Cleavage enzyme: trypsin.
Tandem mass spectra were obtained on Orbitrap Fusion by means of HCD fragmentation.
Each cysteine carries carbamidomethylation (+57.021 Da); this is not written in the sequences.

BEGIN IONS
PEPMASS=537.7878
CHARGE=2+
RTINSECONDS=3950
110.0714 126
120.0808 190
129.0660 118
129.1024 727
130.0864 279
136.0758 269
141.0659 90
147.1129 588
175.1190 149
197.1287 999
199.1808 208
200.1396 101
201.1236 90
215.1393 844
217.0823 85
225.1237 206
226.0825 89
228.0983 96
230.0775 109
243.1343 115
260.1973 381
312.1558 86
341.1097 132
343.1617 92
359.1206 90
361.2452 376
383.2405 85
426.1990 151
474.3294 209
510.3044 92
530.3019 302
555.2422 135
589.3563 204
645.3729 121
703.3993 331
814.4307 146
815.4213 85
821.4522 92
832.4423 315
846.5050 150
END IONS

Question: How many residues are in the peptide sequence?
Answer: Its length is 9 residues.

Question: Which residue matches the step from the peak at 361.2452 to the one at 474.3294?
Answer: The separation is 113.0842, consistent with leucine or isoleucine (L/I) at residue mass 113.0841.

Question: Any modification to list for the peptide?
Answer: No, there is none to report.

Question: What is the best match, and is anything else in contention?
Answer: ELENDLTLK
Posterior probability: 99%

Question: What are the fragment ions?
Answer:
215.1393 a2
129.1024 y1-H2O
147.1129 y1
260.1973 y2
361.2452 y3
703.3993 y6
832.4423 y7
130.0864 y1-NH3
474.3294 y4
225.1237 b2-H2O
589.3563 y5
814.4307 y7-H2O
341.1097 int. END-H2O
243.1343 b2
230.0775 int. ND
343.1617 int. NDL
359.1206 int. END
815.4213 y7-NH3

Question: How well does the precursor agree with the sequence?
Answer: Taking 537.7875 as the calculated m/z, the error equals +0.6 ppm.

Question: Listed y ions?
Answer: y1, y2, y3, y4, y5, y6 and y7.